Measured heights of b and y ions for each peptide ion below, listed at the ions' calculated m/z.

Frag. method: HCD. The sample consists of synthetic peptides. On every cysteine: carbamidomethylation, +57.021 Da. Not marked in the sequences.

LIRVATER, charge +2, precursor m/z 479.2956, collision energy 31
175.119[100] = y1+
227.175[11] = b2+
304.162[2] = y2+
366.212[12] = y6++
383.277[23] = b3+
405.209[4] = y3+
476.246[26] = y4+
482.345[3] = b4+
553.382[8] = b5+
575.315[52] = y5+
654.430[14] = b6+
783.472[73] = b7+

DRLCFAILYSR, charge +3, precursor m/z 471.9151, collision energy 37
175.119[39] = y1+
262.151[17] = y2+
269.653[1] = y4++
272.135[10] = b2+
273.129[4] = b4++
382.181[2] = b6++
385.219[13] = b3+
425.214[76] = y3+
538.298[100] = y4+
545.250[51] = b4+
651.382[47] = y5+
692.318[42] = b5+
722.420[10] = y6+
763.356[55] = b6+
869.488[2] = y7+
876.440[12] = b7+
989.524[2] = b8+

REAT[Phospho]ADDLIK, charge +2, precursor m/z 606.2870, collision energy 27
147.113[100] = y1+
260.197[46] = y2+
286.151[8] = b2+
357.188[7] = b3+
362.637[4] = b6++
373.281[37] = y3+
420.150[6] = b7++
476.692[7] = b8++
488.308[38] = y4+
538.202[6] = b4+
603.335[4] = y5+
609.239[5] = b5+
674.372[43] = y6+
724.266[26] = b6+
839.293[82] = b7+
952.377[100] = b8+
1065.461[66] = b9+

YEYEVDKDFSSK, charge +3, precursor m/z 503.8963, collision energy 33
147.113[16] = y1+
234.145[19] = y2+
293.113[100] = b2+
321.177[16] = y3+
356.187[6] = y6++
413.701[10] = y7++
463.235[29] = y8++
468.245[32] = y4+
527.756[26] = y9++
583.272[29] = y5+
609.288[81] = y10++
673.809[32] = y11++
711.367[23] = y6+
826.394[45] = y7+
925.463[48] = y8+
1054.505[19] = y9+

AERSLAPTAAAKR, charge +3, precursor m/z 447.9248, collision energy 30
175.119[26] = y1+
223.148[6] = y4++
258.666[6] = y5++
279.156[2] = b5++
303.214[4] = y2+
309.190[3] = y6++
314.674[4] = b6++
357.716[42] = y7++
363.201[13] = b7++
374.251[14] = y3+
393.235[2] = y8++
413.725[4] = b8++
444.220[6] = b4+
445.288[35] = y4+
449.243[4] = b9++
516.325[46] = y5+
557.304[25] = b5+
617.373[38] = y6+
628.341[100] = b6+
714.426[23] = y7+
826.442[5] = b8+
897.479[3] = b9+

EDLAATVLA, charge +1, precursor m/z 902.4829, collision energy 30
203.139[31] = y2+
245.077[56] = b2+
358.161[100] = b3+
429.198[92] = b4+
500.235[72] = b5+
601.283[69] = b6+
700.351[23] = b7+

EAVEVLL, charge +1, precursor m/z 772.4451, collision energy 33
201.087[38] = b2+
245.186[17] = y2+
300.155[55] = b3+
344.254[2] = y3+
429.198[100] = b4+
528.266[30] = b5+
641.350[4] = b6+